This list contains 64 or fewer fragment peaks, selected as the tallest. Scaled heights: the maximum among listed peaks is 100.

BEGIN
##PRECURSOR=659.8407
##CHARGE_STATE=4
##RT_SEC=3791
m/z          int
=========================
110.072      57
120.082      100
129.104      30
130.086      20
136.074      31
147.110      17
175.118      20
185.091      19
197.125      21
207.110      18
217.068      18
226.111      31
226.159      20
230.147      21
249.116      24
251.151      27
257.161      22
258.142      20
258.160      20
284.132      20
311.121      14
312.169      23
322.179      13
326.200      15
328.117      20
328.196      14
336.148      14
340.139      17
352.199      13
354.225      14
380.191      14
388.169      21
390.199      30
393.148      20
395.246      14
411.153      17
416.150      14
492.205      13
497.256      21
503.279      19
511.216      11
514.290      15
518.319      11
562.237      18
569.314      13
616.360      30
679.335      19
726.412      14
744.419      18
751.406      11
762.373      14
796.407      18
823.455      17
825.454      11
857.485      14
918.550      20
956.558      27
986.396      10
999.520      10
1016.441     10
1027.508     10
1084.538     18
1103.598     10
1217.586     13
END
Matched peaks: imm(F) 120.082 | imm(H) 110.072 | imm(Y) 136.074 | y(3) 390.199 | y(5) 616.360 | b(8) 956.558 | y(2)-H2O 257.161 | b(2) 230.147 | y(2)-NH3 258.142 | y(1)-NH3 130.086 | y(4) 503.279 | b(6) 744.419 | y(1) 147.110 | b(7) 857.485 | b(5)++ 322.179 | b(9) 1103.598
Leading candidate: KTHLYTLVM(ox)NPDDTFEVLIDQK, probability 90%
Theoretical neutral mass: 2635.3204 Da | Precursor error: +5.1 ppm | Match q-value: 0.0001 | Protein: Calmegin (Clgn, P52194) | Position in protein: 225-246

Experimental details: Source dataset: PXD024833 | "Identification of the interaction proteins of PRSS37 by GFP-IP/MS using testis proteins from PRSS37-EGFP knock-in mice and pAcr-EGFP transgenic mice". The sample was taken from Mus musculus. Sample details: material: testis; genotype: PRSS37-EGFP knock-in heterozygous; extract: anti-GFP immunoprecipitation. The proteins were cleaved with trypsin. Acquisition instrument: TripleTOF 5600.